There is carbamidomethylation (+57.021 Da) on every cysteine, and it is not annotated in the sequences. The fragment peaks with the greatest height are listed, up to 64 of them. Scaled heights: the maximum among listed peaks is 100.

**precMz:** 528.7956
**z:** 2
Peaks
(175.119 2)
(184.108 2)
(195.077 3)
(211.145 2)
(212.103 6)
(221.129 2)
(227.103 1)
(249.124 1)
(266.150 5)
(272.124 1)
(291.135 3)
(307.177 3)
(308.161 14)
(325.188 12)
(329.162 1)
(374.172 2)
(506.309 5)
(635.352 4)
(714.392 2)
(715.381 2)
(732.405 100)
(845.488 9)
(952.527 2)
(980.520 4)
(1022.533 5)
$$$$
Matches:
* NPLPEFLAR	firm, 99%
Precursor mass error: +0.3 ppm; Share of listed intensity explained: 87%; Bonds covered: 5 of 8; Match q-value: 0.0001
Ion assignments: 175.119 y1; 506.309 y4; 635.352 y5; 732.405 y6; 845.488 y7; 212.103 b2; 325.188 b3; 714.392 y6-H2O; 715.381 y6-NH3; 195.077 b2-NH3; 307.177 b3-H2O; 308.161 b3-NH3; 184.108 a2; 211.145 internal-PL; 227.103 internal-PE; 374.172 internal-PEF

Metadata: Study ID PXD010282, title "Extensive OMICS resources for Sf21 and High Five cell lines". Species listed for the study: Spodoptera frugiperda and Trichoplusia ni. The sample: strain: High Five; material: cells; extract: tryptic peptides, high pH reversed-phase prefractionated; method: MaxQuant Andromeda peak list, HCD FTMS. The proteins had been digested by trypsin. Where isotope peaks gave a fragment's charge, it was converted to its singly charged m/z.